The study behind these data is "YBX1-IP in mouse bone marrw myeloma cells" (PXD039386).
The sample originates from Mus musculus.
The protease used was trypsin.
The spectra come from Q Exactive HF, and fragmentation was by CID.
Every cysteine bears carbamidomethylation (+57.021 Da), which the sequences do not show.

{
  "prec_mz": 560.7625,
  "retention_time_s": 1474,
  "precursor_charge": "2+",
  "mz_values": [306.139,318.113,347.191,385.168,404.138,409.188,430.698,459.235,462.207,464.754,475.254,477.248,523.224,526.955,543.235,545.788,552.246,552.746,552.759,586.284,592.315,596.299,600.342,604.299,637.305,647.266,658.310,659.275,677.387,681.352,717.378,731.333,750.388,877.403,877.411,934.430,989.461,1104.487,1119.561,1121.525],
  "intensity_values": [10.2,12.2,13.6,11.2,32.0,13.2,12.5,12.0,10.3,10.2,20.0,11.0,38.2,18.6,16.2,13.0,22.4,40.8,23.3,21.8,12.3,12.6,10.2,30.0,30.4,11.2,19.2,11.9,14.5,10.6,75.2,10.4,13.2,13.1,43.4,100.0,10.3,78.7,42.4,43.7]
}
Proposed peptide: WGCLEQAEK, 99%
Modifications: only the fixed ones; Chemical formula: C48H73N13O16S; Calculated monoisotopic mass: 1119.5019 Da; Precursor mass error: +7.6 ppm; Share of listed intensity explained: 39%; Protein: Alpha-actinin-1 (Actn1, Q7TPR4); Species: Mus musculus; Measured neutral mass: 1119.510 Da; Order taken from the database: A7-K9
What each peak is: 347.191 = y3+, 404.138 = b3+, 430.698 = y7-NH3++, 475.254 = y4+, 552.246 = prec-NH3++, 586.284 = y5-H2O+, 604.299 = y5+, 717.378 = y6+, 877.411 = y7+, 934.430 = y8+